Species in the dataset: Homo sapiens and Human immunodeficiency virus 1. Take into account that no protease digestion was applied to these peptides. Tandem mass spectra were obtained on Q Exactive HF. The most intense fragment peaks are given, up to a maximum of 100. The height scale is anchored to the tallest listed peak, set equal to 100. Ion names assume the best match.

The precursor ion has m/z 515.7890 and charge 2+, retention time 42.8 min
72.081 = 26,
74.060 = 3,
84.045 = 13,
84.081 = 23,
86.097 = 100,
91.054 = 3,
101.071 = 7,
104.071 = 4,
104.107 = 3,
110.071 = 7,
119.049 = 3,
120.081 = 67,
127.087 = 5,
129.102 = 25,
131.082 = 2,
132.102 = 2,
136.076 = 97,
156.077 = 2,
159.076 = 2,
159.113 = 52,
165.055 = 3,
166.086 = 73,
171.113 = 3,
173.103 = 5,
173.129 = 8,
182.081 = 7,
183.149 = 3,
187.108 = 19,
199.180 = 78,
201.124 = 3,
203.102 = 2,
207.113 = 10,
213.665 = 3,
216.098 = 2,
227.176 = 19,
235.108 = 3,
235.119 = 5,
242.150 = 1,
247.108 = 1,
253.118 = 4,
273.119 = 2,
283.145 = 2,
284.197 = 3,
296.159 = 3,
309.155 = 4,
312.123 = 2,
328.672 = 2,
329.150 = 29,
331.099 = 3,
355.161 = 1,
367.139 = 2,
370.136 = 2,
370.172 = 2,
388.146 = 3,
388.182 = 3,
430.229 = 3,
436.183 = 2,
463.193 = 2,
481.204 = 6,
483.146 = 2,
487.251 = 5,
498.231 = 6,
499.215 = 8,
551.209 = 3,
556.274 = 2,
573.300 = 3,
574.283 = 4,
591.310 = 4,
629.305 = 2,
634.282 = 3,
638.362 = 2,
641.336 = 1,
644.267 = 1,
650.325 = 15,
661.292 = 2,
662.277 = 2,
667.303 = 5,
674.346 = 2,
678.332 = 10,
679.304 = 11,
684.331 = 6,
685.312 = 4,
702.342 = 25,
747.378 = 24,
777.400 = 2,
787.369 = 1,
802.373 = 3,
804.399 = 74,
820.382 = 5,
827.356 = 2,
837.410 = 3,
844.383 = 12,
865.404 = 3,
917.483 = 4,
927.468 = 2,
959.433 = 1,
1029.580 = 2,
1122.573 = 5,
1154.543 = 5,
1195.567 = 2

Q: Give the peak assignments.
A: y1 +Y at 182.081, y5 at 650.325, y6 +P at 747.378, y7 +G at 804.399, y8 +I at 917.483, b2 +II at 227.176, b3 +G at 284.197, y7-NH3 at 787.369, a2 at 199.180, internal-IG at 171.113, internal-TN at 216.098, immonium T at 74.060, immonium L/I at 86.097, immonium Y at 136.076

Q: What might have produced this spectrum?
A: IIGPPRTNY [99%]

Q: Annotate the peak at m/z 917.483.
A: At m/z 917.483 the ion is y8, which denotes the last 8 residues (IGPPRTNY), charge 1+.

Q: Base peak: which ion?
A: The peak at m/z 86.097 belongs to immonium L/I, i.e. the immonium ion of leucine or isoleucine.

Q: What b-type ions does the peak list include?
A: b2 and b3.

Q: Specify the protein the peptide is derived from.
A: Ubiquitin-conjugating enzyme E2 variant 2 (UBE2V2, Q15819, Homo sapiens), residues 50 to 58.